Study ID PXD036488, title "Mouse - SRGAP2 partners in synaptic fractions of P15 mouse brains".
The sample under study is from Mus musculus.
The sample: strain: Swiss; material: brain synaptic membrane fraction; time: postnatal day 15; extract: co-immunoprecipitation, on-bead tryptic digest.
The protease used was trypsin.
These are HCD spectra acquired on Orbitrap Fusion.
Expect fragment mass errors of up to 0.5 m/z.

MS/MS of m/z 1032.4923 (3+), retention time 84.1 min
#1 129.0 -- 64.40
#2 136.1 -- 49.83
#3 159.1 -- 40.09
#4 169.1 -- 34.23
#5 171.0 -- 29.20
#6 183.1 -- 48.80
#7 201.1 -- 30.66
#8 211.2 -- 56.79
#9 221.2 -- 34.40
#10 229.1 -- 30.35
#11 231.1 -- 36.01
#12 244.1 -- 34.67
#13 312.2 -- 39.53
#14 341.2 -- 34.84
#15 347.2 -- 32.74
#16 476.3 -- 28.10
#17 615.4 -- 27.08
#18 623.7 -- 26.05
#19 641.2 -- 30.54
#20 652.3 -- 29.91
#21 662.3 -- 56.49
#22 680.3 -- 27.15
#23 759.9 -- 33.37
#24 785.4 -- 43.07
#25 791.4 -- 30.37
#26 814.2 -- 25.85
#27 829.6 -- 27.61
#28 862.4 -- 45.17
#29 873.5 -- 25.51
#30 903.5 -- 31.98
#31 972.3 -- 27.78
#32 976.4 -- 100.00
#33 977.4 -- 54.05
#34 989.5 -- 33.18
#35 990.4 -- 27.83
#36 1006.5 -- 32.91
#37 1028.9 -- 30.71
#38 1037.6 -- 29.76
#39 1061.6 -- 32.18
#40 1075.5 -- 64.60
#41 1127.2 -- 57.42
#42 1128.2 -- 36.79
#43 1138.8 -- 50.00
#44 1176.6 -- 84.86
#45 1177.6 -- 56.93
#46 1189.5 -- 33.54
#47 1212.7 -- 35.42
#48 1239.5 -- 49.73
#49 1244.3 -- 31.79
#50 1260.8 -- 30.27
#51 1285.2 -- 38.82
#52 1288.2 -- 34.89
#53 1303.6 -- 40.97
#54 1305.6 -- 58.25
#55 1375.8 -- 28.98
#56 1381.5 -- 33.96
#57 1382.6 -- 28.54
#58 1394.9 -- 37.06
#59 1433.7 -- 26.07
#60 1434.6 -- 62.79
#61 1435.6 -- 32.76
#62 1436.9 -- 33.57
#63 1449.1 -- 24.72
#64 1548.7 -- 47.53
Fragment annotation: y3 +TVK (347.2), y4 +E (476.3), y5 +W (662.3), y6 +E (791.4), y7 +A (862.4), y8 +N (976.4), y9 +V (1075.5), y10 +T (1176.6), y11 +E (1305.6), y12 +Q (1433.7), y13 +D (1548.7), b7 (785.4), b9 +GF (989.5), b11 +AE (1189.5), b12++ +G (623.7), b13 +G (1303.6), y1-H2O (129.0), b9-NH3 (972.3), b6-H2O or b13++ (652.3), b14 or y26++ (1434.6), immonium W (159.1), y8 M+1 (977.4), y10 M+1 (1177.6)
Proposed peptide: VKVDDLDGFAEGGMIDQETVNAEWETVK (high)
Mods: none
Formula: C134H207N33O49S
Intensity explained: 43%
Cleavages seen: 16 of 27
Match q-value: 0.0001
Species: Mus musculus
Observed mass: 3094.455 Da